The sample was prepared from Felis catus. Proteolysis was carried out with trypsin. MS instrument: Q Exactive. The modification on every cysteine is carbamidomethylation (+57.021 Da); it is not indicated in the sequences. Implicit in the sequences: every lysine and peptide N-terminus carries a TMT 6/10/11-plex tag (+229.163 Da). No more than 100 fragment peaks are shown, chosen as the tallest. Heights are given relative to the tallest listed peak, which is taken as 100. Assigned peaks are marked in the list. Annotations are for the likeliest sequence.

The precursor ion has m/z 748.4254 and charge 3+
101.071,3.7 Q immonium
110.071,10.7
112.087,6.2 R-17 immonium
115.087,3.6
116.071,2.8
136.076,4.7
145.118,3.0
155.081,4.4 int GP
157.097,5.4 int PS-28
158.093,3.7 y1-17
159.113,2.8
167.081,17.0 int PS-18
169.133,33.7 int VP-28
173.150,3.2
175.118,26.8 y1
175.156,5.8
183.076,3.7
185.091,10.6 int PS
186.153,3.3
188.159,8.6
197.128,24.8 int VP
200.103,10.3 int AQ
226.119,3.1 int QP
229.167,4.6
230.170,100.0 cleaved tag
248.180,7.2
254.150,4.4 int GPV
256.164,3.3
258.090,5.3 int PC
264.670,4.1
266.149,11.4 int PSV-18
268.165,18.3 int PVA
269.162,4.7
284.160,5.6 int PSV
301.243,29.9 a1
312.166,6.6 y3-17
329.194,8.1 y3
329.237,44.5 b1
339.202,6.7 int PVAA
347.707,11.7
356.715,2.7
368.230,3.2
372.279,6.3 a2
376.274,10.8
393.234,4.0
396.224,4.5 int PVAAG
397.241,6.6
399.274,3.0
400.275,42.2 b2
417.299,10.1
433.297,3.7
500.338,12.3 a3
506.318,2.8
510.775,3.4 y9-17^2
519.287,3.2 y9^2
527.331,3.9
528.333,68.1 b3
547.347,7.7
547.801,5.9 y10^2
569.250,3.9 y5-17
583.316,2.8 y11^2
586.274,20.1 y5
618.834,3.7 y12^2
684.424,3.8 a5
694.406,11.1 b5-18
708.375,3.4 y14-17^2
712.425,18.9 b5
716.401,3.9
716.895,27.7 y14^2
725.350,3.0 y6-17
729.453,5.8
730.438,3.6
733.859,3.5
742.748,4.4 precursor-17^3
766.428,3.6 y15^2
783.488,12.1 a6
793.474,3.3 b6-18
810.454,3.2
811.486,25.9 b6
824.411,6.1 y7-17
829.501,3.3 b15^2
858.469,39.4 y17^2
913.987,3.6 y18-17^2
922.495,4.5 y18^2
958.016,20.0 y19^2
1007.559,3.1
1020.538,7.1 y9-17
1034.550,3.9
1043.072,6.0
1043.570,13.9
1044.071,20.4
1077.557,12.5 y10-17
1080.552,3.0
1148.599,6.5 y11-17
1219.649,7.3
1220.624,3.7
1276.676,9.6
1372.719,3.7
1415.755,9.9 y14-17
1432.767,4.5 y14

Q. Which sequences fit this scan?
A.
1. VAQPSVPVAAGPVVRPCPGR, probability 99%

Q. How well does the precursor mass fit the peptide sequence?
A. The calculated m/z equals 748.4263; accordingly, the error equals -1.2 ppm.

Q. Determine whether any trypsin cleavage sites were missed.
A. Zero missed sites.

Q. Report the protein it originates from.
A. Alpha-2-HS-glycoprotein (AHSG, A0ABI7YYG7), residues 336 to 355.